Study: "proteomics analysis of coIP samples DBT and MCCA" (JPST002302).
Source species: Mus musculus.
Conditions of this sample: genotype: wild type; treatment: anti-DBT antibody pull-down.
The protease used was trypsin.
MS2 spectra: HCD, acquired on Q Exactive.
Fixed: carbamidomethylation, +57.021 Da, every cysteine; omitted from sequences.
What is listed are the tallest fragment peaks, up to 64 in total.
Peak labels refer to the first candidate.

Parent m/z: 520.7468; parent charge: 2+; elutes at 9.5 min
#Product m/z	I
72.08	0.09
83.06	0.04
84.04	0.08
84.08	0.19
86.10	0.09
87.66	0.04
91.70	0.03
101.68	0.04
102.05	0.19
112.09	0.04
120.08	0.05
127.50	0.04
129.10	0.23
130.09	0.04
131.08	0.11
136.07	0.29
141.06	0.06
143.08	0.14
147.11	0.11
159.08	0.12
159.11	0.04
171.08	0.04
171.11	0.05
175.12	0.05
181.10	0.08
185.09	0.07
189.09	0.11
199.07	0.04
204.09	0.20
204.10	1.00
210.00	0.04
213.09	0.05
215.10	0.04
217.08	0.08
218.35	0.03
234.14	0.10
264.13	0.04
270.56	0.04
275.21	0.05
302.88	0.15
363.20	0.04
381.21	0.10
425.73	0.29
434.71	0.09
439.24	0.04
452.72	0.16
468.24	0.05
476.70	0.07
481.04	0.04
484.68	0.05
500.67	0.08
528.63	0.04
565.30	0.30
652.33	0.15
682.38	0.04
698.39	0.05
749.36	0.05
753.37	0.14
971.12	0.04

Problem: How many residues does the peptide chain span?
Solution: Residues: 10.

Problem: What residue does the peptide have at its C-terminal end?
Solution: Lysine, written K.

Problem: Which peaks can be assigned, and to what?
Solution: 84.04 -> immonium E-H2O | 84.08 -> immonium K-NH3 | 102.05 -> immonium E | 120.08 -> immonium F | 129.10 -> y1-H2O | 130.09 -> y1-NH3 | 131.08 -> a2 | 141.06 -> b2-H2O | 147.11 -> y1 | 159.08 -> b2 | 234.14 -> y2 | 363.20 -> y3-H2O | 381.21 -> y3 | 468.24 -> y4 | 565.30 -> y5 | 652.33 -> y6 | 753.37 -> y7

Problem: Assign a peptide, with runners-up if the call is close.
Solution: ASETSPSFSK
How sure: high